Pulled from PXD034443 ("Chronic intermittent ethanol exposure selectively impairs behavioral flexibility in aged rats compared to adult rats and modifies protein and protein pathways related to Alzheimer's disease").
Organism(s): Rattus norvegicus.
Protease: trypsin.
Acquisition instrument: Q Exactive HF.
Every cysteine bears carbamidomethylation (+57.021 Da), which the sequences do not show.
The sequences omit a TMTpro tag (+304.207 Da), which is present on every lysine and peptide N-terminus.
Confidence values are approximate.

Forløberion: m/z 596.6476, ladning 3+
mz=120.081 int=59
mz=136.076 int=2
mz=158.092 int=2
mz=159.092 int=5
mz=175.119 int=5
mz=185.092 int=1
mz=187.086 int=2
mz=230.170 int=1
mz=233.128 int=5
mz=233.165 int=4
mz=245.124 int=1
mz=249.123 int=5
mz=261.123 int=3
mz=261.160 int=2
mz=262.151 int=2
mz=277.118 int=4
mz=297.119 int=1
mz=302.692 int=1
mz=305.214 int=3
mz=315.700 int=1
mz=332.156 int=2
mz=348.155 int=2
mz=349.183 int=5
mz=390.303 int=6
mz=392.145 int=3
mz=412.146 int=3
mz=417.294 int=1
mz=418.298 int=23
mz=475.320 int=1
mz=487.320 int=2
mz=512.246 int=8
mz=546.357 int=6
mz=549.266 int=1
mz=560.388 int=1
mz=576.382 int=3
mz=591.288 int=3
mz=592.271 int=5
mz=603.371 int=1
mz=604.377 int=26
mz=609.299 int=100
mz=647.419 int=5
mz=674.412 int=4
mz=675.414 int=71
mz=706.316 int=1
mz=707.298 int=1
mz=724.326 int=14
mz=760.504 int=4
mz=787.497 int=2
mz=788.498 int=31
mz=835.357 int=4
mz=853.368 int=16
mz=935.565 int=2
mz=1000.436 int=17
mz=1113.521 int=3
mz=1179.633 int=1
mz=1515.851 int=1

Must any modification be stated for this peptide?
No modifications to list.

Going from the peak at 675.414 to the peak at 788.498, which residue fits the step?
That is a gap of 113.084, so it matches leucine or isoleucine (L/I) (residue mass 113.084).

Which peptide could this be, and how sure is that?
IWALFEDPYSSR
Confidence: 0.99

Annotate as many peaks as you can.
120.081: F immonium | 136.076: Y immonium | 158.092: y1-NH3 | 159.092: W immonium | 175.119: y1 | 233.128: int(PY-CO) | 233.165: int(LF-CO) | 245.124: y2-NH3 | 249.123: int(FE-CO) | 261.123: int(PY) | 261.160: int(LF) | 262.151: y2 | 277.118: int(FE) | 305.214: whole tag | 332.156: y3-NH3 | 348.155: int(PYS) | 349.183: y3 | 390.303: a1 | 392.145: int(FED) | 418.298: b1 | 512.246: y4 | 576.382: a2 | 591.288: y5-H2O | 592.271: y5-NH3 | 604.377: b2 | 609.299: y5 | 647.419: a3 | 675.414: b3 | 706.316: y6-H2O | 707.298: y6-NH3 | 724.326: y6 | 760.504: a4 | 788.498: b4 | 835.357: y7-H2O | 853.368: y7 | 935.565: b5 | 1000.436: y8 | 1113.521: y9 | 1179.633: b7

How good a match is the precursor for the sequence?
The mass error is -0.3 ppm, as the calculated m/z is 596.6478.

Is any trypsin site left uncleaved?
Missed sites: 0.

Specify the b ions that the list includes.
b1, b2, b3, b4, b5 and b7.

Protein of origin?
Voltage-gated potassium channel KCNC1 (Kcnc1, P25122), residues 176 to 187.